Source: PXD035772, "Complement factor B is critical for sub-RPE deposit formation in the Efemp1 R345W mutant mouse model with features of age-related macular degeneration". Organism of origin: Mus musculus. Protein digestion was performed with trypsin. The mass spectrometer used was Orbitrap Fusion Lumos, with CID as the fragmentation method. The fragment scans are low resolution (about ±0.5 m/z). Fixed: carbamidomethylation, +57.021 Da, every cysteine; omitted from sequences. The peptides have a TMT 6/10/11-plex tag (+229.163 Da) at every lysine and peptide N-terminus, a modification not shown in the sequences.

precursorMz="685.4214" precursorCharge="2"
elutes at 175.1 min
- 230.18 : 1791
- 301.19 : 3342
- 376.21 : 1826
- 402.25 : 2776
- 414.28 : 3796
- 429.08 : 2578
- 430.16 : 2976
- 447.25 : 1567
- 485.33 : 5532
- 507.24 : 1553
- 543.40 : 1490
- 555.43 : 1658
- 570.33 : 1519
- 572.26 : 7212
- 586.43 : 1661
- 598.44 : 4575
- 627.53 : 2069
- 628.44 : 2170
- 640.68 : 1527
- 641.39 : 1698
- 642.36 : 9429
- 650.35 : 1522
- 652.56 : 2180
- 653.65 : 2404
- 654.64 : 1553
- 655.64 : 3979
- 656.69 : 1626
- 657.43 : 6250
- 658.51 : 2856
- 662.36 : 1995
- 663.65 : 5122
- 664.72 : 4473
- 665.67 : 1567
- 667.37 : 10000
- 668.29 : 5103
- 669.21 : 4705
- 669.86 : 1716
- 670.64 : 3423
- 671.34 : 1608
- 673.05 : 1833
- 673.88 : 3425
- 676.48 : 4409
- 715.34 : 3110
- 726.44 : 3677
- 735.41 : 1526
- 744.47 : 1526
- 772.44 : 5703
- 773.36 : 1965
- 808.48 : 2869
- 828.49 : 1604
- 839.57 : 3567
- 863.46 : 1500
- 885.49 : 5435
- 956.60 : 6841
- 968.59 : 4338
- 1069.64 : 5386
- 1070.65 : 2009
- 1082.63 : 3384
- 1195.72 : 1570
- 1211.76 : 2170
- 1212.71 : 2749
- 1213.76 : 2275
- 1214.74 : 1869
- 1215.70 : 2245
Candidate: ALALGALQ(+0.98)NIR (0.99)
Modifications: deamidation on Q8
Theoretical neutral mass: 1368.8292 Da
Precursor error: -0.7 ppm
Explained intensity: 36%
Bond coverage: 10 of 10
Source protein: Collagen alpha-1(XII) chain (Col12a1, Q60847)
Position in protein: 2387-2397
Taxon: Mus musculus
Neutral mass: 1368.828 Da
Order taken from the database: none
Annotated peaks: 301.19 (b1), 402.25 (y3), 414.28 (b2), 485.33 (b3), 570.33 (a4), 598.44 (b4), 676.48 (p-H2O^2), 715.34 (y6), 726.44 (b6), 772.44 (y7), 773.36 (y7 13C), 839.57 (b7), 885.49 (y8), 956.60 (y9), 968.59 (b8), 1069.64 (y10), 1070.65 (y10 13C), 1082.63 (b9), 1195.72 (b10)